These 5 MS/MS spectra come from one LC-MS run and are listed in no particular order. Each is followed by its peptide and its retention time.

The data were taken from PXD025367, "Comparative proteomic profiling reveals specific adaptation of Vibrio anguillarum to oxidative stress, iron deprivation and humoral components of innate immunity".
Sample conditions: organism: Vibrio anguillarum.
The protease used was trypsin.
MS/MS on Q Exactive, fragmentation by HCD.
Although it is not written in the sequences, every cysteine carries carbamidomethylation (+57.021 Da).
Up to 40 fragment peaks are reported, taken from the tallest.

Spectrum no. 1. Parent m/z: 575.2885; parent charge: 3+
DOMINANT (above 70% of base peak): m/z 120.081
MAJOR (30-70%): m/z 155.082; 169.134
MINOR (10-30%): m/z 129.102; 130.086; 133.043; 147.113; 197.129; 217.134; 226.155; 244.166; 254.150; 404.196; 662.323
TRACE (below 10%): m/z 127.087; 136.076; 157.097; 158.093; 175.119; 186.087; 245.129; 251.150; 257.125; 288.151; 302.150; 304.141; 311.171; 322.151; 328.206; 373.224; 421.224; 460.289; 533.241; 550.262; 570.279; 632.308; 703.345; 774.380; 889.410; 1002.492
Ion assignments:
  147.113 y1 +K
  244.166 y2 +P
  404.196 y3 +C
  533.241 y4 +E
  632.308 y5 +V
  703.345 y6 +A
  774.380 y7 +A
  889.410 y8 +D
  1002.492 y9 +L
  570.279 y10²⁺ +H
  662.323 y12²⁺ +PS
  245.129 b2 +FP
  302.150 b3 +G
  129.102 y1-H2O
  130.086 y1-NH3
  226.155 y2-H2O
  217.134 a2
  127.087 internal-PG-CO
  155.082 internal-PG
  157.097 internal-GV
  169.134 internal-VP-CO
  197.129 internal-VP
  251.150 internal-HL
  254.150 internal-PGV
  304.141 internal-PSH-H2O
  322.151 internal-PSH
  550.262 internal-PSHLD
  120.081 imm F
  133.043 imm C(cam)
Likeliest peptide: FPGVPSHLDAAVECPK
Confidence in the match: near certain, 99%
Lower-ranked matches: -
RT: 23.7 min

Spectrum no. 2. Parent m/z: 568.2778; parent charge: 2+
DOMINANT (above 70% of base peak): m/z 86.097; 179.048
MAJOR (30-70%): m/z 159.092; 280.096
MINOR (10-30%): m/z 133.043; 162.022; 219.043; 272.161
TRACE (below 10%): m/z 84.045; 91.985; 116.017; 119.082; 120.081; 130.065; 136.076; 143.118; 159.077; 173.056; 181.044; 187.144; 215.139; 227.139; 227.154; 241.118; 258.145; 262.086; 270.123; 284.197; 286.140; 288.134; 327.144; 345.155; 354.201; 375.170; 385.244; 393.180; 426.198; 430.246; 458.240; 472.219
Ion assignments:
  179.048 y1 +C
  280.096 y2 +T
  393.180 y3 +I
  173.056 b2 +DG
  286.140 b3 +I
  472.219 b4 +W
  262.086 y2-H2O
  375.170 y3-H2O
  258.145 a3
  159.077 internal-TG
  187.144 internal-IT-CO
  215.139 internal-IT
  270.123 internal-WT-H2O
  272.161 internal-TGL
  284.197 internal-GLI
  288.134 internal-WT
  327.144 internal-WTG-H2O
  345.155 internal-WTG
  385.244 internal-TGLI
  458.240 internal-GIWT
  86.097 imm L/I
  133.043 imm C(cam)
  159.092 imm W
Likeliest peptide: DGIWTGLITC
Confidence in the match: near certain, 99%
Lower-ranked matches: -
RT: 63.3 min

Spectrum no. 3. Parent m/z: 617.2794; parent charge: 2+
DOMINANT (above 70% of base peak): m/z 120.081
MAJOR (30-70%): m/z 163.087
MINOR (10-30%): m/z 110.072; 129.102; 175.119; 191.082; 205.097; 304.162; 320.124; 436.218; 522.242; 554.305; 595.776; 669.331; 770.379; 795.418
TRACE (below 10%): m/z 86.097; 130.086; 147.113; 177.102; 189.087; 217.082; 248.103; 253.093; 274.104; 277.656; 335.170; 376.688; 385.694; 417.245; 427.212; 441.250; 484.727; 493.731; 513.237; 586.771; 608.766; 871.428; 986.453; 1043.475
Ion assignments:
  175.119 y1 +R
  304.162 y2 +E
  417.245 y3 +I
  554.305 y4 +H
  669.331 y5 +D
  335.170 y5²⁺
  770.379 y6 +T
  385.694 y6²⁺
  871.428 y7 +T
  436.218 y7²⁺
  986.453 y8 +D
  493.731 y8²⁺
  1043.475 y9 +G
  522.242 y9²⁺
  191.082 b1 +(carb)-F
  248.103 b2 +G
  376.688 y6-H2O²⁺
  427.212 y7-H2O²⁺
  484.727 y8-H2O²⁺
  513.237 y9-H2O²⁺
  163.087 a1
  608.766 precursor-NH3²⁺
  189.087 internal-DT-CO
  217.082 internal-DT
  253.093 internal-DH
  274.104 internal-GDT
  86.097 imm L/I
  110.072 imm H
  120.081 imm F
Likeliest peptide: (carb)-FGDTTDHIER
Confidence in the match: very likely, 90%
Lower-ranked matches: -
RT: 18.2 min

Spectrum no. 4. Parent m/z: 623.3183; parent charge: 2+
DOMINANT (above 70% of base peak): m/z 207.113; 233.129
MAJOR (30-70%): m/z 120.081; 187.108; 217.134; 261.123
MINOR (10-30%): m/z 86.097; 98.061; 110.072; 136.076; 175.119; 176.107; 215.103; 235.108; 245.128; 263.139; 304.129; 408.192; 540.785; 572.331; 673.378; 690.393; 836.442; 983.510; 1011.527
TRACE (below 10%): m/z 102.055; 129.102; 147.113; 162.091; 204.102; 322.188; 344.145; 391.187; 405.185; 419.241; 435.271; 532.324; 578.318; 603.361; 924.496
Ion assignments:
  263.139 y2 +PF
  419.241 y3 +R
  532.324 y4 +L
  603.361 y5 +A
  690.393 y6 +S
  924.496 y8 +SF
  1011.527 y9 +S
  235.108 b2 +SF
  245.128 y2-H2O
  304.129 b3-H2O
  207.113 a2
  86.097 imm L/I
  120.081 imm F
Likeliest peptide: SFSSFSALRPF
Confidence in the match: near certain, 99%
Lower-ranked matches: -
RT: 38.7 min

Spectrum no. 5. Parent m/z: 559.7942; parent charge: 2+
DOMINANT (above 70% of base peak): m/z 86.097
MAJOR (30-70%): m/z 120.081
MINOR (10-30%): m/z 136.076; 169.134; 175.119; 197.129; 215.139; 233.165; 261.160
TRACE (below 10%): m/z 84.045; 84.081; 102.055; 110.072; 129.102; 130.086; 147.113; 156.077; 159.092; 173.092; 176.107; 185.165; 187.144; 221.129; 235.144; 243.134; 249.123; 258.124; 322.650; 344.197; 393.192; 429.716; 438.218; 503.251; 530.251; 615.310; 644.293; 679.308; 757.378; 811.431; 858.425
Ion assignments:
  175.119 y1 +R
  393.192 y3 +SM
  530.251 y4 +H
  644.293 y5 +N
  322.650 y5²⁺
  757.378 y6 +L
  858.425 y7 +T
  429.716 y7²⁺
  503.251 y8²⁺ +F
  261.160 b2 +IF
  344.197 b3-H2O
  233.165 a2
  187.144 internal-TL-CO
  197.129 internal-TL-H2O
  215.139 internal-TL
  221.129 internal-FT-CO
  249.123 internal-FT
  86.097 imm L/I
  110.072 imm H
  120.081 imm F
Likeliest peptide: IFTLNHSMR
Confidence in the match: near certain, 99%
Lower-ranked matches: -
RT: 17.3 min